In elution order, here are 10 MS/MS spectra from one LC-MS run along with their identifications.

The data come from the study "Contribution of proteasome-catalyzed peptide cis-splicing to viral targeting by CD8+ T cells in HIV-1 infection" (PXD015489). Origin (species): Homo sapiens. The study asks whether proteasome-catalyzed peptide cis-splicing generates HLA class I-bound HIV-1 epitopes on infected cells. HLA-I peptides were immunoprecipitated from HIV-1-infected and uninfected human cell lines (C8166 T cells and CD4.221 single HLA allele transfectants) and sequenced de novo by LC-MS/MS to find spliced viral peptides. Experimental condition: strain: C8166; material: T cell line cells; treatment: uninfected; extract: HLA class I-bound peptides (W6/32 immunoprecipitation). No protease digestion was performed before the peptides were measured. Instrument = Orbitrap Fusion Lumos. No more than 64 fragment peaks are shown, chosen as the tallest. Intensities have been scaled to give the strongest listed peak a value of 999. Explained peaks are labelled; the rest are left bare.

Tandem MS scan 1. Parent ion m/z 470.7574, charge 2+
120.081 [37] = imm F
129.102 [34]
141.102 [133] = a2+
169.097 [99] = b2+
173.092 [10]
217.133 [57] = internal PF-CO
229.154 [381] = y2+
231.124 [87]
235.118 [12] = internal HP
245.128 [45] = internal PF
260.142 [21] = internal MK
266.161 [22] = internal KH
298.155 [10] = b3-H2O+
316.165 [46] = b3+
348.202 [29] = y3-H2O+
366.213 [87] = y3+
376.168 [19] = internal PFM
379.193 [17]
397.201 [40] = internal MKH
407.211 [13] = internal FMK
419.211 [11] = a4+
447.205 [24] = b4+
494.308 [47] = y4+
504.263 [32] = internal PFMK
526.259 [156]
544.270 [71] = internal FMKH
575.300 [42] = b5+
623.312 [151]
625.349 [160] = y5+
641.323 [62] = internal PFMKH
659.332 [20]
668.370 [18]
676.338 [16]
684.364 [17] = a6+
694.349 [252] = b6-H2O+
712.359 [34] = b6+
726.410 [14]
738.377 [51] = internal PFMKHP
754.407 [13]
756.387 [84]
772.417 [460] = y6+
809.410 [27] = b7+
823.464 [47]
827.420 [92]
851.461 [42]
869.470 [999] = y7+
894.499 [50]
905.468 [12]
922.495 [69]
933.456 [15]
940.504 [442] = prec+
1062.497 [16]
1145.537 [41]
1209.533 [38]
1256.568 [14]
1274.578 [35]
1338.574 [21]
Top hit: APFMKHPL - 99%
Looks chimeric with: AEM(ox)EERFYRY/3 at m/z 470.54, with y6+ 933.456, y7+ 1062.497, y8+ 1209.533, y9+ 1338.574

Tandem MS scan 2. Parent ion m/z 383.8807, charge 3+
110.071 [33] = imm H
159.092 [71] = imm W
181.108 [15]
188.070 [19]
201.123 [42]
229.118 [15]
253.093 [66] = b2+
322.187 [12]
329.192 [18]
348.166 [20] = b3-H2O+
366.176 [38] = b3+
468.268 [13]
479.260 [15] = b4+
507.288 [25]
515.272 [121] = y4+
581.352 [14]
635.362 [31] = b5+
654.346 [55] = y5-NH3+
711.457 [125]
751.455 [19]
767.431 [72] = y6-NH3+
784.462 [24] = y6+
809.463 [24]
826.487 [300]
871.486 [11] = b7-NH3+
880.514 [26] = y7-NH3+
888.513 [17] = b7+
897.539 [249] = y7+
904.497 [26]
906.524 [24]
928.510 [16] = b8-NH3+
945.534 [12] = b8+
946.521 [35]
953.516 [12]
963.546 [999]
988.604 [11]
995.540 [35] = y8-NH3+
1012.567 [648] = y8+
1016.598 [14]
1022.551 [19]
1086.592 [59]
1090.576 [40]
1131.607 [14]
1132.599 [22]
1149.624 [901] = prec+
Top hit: HDLLRPRGW - 99%

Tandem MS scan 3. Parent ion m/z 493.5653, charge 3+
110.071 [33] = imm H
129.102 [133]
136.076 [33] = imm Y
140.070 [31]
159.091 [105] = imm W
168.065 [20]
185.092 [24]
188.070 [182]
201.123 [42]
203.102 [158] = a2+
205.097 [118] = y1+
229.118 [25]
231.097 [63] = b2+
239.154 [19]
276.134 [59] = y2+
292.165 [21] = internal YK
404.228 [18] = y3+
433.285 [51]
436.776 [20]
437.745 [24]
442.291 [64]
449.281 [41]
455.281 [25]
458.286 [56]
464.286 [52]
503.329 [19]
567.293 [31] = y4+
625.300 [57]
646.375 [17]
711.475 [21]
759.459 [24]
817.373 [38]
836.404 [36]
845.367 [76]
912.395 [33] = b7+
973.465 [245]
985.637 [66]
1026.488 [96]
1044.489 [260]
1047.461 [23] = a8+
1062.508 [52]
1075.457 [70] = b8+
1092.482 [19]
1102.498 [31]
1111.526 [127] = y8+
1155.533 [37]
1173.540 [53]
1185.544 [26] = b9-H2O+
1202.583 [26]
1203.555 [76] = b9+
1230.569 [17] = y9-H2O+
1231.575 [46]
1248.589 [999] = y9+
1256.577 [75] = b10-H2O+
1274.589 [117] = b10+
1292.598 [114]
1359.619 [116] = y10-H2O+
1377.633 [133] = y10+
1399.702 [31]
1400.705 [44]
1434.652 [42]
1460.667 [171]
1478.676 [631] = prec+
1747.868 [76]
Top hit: TEHDRSWYKAW - 99%

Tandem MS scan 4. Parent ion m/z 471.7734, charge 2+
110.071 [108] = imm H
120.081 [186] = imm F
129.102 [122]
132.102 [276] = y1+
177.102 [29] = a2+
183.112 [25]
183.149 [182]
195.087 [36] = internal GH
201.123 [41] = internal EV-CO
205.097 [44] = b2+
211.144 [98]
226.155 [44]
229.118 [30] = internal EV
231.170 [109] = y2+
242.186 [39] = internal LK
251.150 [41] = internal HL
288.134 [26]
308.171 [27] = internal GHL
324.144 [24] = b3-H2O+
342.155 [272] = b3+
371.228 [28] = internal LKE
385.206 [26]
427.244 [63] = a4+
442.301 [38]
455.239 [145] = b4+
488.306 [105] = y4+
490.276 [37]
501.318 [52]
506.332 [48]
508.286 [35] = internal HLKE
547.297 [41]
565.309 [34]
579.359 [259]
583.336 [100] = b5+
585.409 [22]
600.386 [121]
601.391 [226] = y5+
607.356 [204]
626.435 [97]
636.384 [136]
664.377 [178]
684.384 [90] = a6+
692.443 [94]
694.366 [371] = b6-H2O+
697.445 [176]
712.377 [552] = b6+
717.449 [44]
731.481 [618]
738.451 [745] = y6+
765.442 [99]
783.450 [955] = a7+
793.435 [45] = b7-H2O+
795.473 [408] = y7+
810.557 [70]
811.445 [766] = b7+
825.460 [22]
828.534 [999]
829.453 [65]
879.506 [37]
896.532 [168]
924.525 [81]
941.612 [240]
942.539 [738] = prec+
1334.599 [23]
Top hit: FGHLKEVL - 99%

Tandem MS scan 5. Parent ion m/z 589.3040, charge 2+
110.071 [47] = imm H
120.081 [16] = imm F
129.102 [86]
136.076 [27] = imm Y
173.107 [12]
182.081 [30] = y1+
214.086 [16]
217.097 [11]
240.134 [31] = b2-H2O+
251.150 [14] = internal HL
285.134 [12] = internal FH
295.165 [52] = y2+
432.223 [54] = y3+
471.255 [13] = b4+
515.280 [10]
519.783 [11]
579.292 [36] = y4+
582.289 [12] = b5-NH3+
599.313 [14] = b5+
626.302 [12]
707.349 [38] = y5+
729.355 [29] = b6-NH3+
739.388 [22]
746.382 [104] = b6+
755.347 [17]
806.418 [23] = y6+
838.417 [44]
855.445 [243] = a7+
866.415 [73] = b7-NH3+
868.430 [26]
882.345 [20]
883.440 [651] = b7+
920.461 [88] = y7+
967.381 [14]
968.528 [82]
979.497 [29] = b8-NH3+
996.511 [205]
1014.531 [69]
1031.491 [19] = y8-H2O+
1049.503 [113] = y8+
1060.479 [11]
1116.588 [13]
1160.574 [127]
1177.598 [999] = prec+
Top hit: KENVQFHLY - 99%

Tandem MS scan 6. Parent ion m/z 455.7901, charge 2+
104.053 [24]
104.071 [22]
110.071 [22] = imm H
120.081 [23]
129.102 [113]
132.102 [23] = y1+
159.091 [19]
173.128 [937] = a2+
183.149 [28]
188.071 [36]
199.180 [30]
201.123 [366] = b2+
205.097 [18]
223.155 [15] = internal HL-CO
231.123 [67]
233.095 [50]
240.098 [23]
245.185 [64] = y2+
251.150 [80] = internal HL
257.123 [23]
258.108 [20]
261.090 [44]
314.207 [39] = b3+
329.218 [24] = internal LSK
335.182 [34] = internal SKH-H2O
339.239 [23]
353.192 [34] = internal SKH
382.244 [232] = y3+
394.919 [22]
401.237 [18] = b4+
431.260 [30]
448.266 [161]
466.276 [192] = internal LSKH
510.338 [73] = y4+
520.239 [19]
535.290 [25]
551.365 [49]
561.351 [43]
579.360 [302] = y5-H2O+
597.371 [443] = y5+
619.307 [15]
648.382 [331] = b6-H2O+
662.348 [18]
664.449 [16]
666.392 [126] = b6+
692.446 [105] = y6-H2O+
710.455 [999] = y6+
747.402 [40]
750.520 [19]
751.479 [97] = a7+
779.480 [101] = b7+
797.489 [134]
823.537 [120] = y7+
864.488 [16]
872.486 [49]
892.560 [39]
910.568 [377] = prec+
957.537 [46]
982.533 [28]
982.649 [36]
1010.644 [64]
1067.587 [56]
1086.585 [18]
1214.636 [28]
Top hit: SLLSKHLL - 99%

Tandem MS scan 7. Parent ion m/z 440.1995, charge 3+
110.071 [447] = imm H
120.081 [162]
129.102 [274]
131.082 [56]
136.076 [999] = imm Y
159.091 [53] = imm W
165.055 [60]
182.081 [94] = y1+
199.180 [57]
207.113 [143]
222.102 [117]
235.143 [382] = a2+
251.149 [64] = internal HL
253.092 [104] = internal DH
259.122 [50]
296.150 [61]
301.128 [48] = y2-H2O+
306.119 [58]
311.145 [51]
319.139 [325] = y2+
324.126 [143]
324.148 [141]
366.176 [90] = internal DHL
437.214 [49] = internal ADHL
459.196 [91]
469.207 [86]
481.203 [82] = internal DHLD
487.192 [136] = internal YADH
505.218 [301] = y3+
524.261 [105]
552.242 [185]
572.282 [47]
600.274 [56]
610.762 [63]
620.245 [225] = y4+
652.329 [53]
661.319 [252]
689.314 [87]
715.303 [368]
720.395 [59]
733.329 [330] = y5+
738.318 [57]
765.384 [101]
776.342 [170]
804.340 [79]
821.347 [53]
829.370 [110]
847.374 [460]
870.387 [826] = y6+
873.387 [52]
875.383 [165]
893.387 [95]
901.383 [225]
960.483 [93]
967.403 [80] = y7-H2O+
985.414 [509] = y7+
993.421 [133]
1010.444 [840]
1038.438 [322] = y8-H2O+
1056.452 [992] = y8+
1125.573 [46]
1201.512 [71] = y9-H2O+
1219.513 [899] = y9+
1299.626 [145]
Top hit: VYADHLDWHY - 99%

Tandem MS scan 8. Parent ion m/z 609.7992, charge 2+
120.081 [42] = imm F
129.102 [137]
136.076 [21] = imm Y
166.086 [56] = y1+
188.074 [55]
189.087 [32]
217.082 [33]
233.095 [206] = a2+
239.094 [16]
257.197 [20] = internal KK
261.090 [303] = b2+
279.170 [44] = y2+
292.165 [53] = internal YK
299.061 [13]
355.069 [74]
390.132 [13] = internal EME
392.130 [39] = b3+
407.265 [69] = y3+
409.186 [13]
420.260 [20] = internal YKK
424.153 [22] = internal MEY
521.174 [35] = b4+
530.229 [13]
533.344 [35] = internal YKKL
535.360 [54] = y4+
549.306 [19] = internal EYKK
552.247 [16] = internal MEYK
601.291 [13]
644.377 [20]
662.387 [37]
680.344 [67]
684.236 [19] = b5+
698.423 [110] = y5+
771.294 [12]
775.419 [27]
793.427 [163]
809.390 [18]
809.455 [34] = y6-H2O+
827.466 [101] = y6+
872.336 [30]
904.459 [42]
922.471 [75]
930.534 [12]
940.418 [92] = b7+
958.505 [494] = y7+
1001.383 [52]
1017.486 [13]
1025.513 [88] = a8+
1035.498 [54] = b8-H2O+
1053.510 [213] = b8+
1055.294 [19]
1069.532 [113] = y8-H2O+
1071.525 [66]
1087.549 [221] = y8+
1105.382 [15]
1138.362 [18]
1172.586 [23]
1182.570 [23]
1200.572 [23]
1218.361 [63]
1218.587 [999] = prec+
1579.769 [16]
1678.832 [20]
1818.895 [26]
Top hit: MEMEYKKLF - 99%

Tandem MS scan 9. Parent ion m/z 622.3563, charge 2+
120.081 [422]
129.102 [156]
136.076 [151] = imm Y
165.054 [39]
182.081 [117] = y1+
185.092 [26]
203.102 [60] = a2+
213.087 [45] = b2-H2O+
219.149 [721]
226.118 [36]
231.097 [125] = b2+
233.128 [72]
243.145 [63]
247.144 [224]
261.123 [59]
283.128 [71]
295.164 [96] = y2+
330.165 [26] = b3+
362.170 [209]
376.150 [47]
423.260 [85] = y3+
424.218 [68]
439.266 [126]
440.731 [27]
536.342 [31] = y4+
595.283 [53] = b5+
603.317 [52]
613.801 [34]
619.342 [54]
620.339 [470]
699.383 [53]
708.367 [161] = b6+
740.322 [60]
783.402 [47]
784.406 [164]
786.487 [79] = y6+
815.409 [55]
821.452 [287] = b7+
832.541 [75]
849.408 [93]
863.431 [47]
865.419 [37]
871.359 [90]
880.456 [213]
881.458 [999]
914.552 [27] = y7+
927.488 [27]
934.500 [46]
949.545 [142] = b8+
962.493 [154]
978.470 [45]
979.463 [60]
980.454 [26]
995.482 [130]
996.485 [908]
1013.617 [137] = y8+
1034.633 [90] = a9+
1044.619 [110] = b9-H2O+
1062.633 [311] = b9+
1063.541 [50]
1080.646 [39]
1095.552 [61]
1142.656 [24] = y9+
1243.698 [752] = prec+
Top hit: TEVQHLIKLY - 99%
Looks chimeric with: FVDPYPVNKY/2 at m/z 621.31, with b2+ 247.144, b3+ 362.170, y3+ 424.218, y5+ 620.339, y6+ 783.402, y7+ 880.456, y8+ 995.482

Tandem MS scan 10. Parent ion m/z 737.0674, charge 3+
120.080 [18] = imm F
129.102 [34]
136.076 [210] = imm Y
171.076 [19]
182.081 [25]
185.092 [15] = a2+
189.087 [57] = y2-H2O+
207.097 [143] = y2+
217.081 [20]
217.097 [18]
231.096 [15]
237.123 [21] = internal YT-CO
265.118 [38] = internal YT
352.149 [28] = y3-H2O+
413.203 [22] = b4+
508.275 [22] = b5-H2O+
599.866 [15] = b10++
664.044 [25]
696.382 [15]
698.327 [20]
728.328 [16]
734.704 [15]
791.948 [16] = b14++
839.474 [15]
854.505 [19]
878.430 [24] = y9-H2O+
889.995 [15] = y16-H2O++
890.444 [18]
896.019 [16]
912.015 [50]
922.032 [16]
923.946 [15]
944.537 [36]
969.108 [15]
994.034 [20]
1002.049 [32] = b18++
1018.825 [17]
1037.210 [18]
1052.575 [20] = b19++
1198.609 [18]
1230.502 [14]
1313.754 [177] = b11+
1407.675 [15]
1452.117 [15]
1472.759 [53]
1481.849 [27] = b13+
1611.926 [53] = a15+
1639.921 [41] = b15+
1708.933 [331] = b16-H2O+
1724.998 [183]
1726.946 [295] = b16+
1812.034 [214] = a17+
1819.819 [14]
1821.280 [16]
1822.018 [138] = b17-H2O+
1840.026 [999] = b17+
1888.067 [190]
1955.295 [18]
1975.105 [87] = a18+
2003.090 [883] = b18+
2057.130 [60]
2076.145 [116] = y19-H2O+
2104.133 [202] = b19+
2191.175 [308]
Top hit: DPLSLKKFRLDPATGSLYTS - 99%